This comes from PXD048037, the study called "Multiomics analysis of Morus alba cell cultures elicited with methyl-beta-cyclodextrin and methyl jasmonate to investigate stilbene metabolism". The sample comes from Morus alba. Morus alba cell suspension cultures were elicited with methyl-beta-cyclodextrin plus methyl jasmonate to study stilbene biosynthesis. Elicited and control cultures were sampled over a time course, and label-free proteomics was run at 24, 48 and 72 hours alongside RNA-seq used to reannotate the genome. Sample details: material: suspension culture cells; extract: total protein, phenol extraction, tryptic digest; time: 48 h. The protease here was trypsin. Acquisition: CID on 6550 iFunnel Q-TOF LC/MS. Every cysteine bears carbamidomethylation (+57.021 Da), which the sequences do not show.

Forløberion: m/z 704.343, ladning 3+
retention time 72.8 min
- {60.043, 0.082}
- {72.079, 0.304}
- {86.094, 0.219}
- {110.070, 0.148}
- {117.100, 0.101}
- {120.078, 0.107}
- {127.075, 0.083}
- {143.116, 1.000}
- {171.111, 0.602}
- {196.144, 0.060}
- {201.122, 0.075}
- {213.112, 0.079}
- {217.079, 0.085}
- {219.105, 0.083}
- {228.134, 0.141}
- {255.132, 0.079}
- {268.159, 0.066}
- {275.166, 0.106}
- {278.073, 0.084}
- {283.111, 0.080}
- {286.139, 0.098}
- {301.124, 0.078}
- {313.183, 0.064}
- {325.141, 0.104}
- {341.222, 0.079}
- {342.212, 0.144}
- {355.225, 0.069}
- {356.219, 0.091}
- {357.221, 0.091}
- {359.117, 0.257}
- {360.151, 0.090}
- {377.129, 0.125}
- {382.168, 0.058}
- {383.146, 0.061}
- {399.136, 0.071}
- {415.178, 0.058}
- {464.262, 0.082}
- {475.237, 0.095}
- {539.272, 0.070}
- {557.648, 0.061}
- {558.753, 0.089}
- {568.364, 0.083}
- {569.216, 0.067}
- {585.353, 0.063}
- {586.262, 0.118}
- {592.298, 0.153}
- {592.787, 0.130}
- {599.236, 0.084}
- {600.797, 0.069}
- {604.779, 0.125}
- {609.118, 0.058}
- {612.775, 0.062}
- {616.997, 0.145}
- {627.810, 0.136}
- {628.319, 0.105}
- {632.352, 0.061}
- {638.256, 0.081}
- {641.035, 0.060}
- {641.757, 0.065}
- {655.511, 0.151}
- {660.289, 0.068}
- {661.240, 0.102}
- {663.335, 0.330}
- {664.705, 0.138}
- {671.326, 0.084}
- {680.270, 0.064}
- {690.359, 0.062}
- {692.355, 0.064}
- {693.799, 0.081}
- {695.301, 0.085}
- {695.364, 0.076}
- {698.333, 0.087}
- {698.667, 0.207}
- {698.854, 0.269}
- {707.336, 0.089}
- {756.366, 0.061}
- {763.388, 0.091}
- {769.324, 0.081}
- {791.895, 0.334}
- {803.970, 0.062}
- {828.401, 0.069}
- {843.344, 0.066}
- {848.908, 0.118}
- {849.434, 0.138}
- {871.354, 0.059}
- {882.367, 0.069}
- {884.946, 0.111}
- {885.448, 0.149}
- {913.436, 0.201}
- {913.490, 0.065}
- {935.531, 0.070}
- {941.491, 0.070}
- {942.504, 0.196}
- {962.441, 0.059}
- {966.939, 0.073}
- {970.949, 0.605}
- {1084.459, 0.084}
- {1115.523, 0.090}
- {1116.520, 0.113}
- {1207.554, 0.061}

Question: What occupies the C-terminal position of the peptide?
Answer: Arginine, symbol R.

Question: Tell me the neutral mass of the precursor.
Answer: The expression (m/z − 1.00728) × 3 evaluates to 2110.007 Da.

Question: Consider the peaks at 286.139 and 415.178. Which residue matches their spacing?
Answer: Gap: 129.039 | Match: glutamate (E) | Residue mass: 129.043

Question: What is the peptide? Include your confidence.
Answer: GIDENWAAALEHNPEAFAR, probability 90%

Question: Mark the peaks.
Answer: 143.12 a2, 970.95 y17²⁺, 171.11 b2, 791.90 y14²⁺, 663.34 y12²⁺, 698.85 y13²⁺, 698.67 p-NH3³⁺, 913.44 y16²⁺, 592.30 y10²⁺, 110.07 imm H, 627.81 y11²⁺, 848.91 y15²⁺, 286.14 b3, 698.33 p-H2O³⁺, 464.26 y4, 769.32 b7-NH3, 690.36 y6, 962.44 y17-NH3²⁺, 415.18 b4

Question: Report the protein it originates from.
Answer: DNA damage-inducible protein 1 (L484_023749, W9RCT4, Morus notabilis), residues 175 to 193.

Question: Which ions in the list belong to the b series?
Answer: b2, b3 and b4.